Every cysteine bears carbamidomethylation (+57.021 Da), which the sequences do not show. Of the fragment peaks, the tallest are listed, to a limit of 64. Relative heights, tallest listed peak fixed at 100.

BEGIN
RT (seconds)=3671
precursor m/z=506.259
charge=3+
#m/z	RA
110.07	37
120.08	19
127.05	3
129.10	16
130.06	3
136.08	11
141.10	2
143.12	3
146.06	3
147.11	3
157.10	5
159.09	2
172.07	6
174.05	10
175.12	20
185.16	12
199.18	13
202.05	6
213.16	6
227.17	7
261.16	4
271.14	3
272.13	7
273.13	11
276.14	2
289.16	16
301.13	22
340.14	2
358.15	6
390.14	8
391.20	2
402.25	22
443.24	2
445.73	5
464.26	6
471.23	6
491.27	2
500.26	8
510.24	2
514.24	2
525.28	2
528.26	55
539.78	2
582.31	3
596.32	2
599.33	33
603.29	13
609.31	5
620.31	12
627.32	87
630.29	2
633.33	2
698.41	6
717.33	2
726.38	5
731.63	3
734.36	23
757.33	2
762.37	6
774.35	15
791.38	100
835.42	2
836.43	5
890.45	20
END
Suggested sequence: HYGLGVVGNW(+31.99)LNR
Estimated probability: 90%
Mods: dioxidation on W10; Backbone bonds with an ion: 11 of 12; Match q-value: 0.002; Protein match: Inactive rhomboid protein 2 (Rhbdf2, Q80WQ6); Measured neutral mass: 1515.755 Da
Annotated peaks: y1 = 175.12; y2 = 289.16; y3 = 402.25; y4 = 620.31; y5 = 734.36; y6 = 791.38; y7 = 890.45; y7^2 = 445.73; b2 = 301.13; b3 = 358.15; b4 = 471.23; b5 = 528.26; b6 = 627.32; b7 = 726.38; y2-NH3 = 272.13; y4-NH3 = 603.29; y5-NH3 = 717.33; y6-NH3 = 774.35; b3-H2O = 340.14; b5-H2O = 510.24; b6-H2O = 609.31; a2 = 273.13; a4 = 443.24; a5 = 500.26; a6 = 599.33; int. GV-CO = 129.10; int. GV = 157.10; int. GN = 172.07; int. VGN = 271.14; int. GNW(+31.99) = 390.14; int. YGLG = 391.20; Imm-H = 110.07; Imm-Y = 136.08; Imm-W = 159.09

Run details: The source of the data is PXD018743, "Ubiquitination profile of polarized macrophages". Material from Mus musculus was analysed. Sample conditions: material: macrophages; treatment: interleukin-4; extract: K-ε-GG ubiquitin remnant peptide enrichment. The digesting enzyme was trypsin. Instrument = Q Exactive; fragmentation = HCD.